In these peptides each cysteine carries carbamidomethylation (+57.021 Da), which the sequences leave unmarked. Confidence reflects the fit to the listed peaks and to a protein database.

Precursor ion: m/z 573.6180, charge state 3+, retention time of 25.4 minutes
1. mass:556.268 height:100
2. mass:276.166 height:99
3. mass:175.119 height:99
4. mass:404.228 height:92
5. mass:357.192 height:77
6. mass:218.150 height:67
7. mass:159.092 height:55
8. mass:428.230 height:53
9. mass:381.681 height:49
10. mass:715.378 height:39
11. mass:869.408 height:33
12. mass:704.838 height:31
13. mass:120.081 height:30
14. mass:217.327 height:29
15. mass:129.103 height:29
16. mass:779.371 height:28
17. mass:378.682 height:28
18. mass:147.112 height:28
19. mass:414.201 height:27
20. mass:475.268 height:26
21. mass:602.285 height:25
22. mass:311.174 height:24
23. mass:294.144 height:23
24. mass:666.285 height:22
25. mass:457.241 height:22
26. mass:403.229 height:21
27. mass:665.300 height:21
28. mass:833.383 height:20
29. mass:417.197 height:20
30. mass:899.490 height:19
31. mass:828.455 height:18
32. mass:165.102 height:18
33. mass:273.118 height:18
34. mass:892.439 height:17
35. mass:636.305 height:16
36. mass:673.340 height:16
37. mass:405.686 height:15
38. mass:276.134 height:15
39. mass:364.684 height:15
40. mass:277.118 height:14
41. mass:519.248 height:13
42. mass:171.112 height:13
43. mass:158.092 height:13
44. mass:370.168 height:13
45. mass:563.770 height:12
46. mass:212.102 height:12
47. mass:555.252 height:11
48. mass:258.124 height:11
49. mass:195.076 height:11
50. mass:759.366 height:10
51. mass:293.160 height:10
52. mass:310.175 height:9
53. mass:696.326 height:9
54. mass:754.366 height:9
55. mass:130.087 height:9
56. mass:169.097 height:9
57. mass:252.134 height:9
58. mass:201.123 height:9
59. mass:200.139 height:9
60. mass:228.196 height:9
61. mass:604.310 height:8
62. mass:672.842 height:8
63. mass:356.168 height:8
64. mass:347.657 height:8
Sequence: NPVHNGHALLM(ox)QDTR (0.99)
Mods: oxidation on M11
Calculated monoisotopic mass: 1717.8318 Da
Precursor mass error: +0.2 ppm
Matched intensity: 39%
Bond coverage: 10 of 14
Neutral mass: 1717.832 Da
Residues the ladder does not order: N1-P2, N5-H7, Q12-D13
Fragment matches: y1-NH3 = 158.092, y1 = 175.119, b2-NH3 = 195.076, b2 = 212.102, y2 = 276.166, b3-H2O = 293.160, b3-NH3 = 294.144, b3 = 311.174, b7-NH3^2 = 370.168, b7^2 = 378.682, y6-NH3^2 = 381.681, b8-NH3^2 = 405.686, b8^2 = 414.201, y4 = 519.248, y5-CH4SO = 602.285, y11-CH4SO^2 = 604.310, y11^2 = 636.305, y5 = 666.285, y12-CH4SO^2 = 672.842, y12-NH3^2 = 696.326, y12^2 = 704.838, y13^2 = 754.366, y6 = 779.371, y7-CH4SO = 828.455, y7 = 892.439, y8-CH4SO = 899.490

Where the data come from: This sample is of Mus musculus origin. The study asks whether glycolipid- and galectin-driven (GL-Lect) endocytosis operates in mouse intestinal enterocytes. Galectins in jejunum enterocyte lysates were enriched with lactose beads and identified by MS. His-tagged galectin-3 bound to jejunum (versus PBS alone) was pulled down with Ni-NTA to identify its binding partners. Jejunum enterocyte lysates (Triton X-100/NP40); lactose-agarose pull-down with on-bead trypsin/LysC digestion, or Gal3-His Ni-NTA pull-down, SDS-PAGE band, in-gel digestion, StageTip desalting; nanoLC-MS/MS on Q Exactive HF-X or Orbitrap Fusion. Conditions of this sample: strain: C57BL/6; material: jejunum enterocytes. The digestion used trypsin. Fragmentation method: HCD.